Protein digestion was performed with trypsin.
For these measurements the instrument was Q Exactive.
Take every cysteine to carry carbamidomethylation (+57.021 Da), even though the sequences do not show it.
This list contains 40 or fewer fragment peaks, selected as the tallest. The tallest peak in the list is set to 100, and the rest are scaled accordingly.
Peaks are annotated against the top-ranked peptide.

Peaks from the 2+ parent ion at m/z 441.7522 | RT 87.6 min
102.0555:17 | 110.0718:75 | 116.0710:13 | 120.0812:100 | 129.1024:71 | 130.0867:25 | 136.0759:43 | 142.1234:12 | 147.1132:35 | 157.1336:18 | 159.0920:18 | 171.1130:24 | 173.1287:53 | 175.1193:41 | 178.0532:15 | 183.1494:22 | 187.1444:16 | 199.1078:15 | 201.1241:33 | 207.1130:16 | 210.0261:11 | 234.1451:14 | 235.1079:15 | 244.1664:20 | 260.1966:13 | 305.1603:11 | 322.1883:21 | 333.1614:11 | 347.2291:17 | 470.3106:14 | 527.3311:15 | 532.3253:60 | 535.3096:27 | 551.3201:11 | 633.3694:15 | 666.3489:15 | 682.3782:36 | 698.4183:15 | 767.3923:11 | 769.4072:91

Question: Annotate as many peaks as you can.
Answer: 147.1132 [y1], 260.1966 [y2], 347.2291 [y3], 682.3782 [y6], 769.4072 [y7], 201.1241 [b2], 129.1024 [y1-18], 130.0867 [y1-17], 173.1287 [a2], 120.0812 [imm. F]

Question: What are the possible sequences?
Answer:
- ISSFTSLK (0.98)

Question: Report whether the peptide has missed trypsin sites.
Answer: There are none.